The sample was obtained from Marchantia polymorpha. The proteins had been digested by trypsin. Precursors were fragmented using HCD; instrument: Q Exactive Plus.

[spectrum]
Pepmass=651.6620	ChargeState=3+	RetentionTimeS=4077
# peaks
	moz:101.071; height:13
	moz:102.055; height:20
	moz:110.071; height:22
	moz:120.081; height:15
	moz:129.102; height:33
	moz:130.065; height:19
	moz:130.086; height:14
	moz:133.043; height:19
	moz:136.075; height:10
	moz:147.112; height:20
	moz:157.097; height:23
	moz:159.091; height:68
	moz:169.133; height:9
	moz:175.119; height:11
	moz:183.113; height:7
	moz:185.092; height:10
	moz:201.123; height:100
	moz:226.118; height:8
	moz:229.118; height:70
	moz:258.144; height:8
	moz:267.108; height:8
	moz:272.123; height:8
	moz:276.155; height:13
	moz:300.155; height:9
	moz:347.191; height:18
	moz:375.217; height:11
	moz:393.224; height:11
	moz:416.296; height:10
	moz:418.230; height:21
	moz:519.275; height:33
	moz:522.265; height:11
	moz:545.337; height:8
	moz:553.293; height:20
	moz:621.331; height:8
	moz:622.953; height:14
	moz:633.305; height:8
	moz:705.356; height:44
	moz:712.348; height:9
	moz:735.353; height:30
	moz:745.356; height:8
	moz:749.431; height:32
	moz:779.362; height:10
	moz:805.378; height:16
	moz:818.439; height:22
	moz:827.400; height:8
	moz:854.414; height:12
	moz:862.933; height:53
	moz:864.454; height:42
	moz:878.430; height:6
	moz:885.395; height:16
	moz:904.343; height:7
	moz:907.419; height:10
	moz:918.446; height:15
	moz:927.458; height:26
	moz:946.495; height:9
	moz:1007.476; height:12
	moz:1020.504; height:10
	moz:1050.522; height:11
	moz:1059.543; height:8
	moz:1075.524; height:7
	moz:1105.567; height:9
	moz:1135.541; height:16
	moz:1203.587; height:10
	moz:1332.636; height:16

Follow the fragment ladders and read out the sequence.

The precursor ion at m/z 651.6620 carries charge 3+, so its neutral mass is 1951.964 Da.

Reading the y ions from the C-terminus, with water plus a proton (19.018) as the start:
y1 147.112: +128.094 = K
y2 276.155: +129.043 = E
y3 347.191: +71.036 = A
y4 418.230: +71.039 = A
y5 519.275: +101.045 = T
y6 705.356: +186.081 = W
y7 818.439: +113.083 = L/I
y8 946.495: +128.056 = Q
y9 1075.524: +129.029 = E
y10 1203.587: +128.063 = Q
y11 1332.636: +129.049 = E
Taking the last y ion from MH+ leaves 620.34 = a gap (residues unknown)

We read the b series from the N-terminus, starting from a proton (1.007):
b2 229.118: +228.111 = a mass that would fit D + L/I, or E + V, or M + P
b3 300.155: +71.037 = A
b? 621.331: +321.176 = a gap (residues unknown)
b? 878.430: +257.099 = a mass that would fit A + W, or C(+57.02) + P, or E + Q
b? 1007.476: +129.046 = E
b? 1135.541: +128.065 = Q

Result: [228.111 Da]A[321.176 Da]EQEQLWTAAEK, incomplete where a mass is shown. L = Leu or Ile.

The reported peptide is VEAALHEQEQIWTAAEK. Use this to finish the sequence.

228.111 = VE (calculated 228.111)
321.176 = ALH (calculated 321.180)
Whole peptide: calculated 1951.964 Da, measured 1951.964.

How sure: confident, 99%
Explained peaks:
* 101.071 = immonium Q
* 102.055 = immonium E
* 110.071 = immonium H
* 129.102 = y1-18
* 130.086 = y1-17
* 147.112 = y1
* 159.091 = immonium W
* 201.123 = a2
* 229.118 = b2
* 258.144 = y2-18
* 267.108 = internal HE
* 272.123 = internal EAA
* 276.155 = y2
* 300.155 = b3
* 347.191 = y3
* 393.224 = internal AALH
* 418.230 = y4
* 519.275 = y5
* 621.331 = b6
* 705.356 = y6
* 735.353 = y12^2
* 818.439 = y7
* 854.414 = y15-17^2
* 862.933 = y15^2
* 878.430 = b8
* 918.446 = y16-18^2
* 927.458 = y16^2
* 946.495 = y8
* 1007.476 = b9
* 1075.524 = y9
* 1135.541 = b10
* 1203.587 = y10
* 1332.636 = y11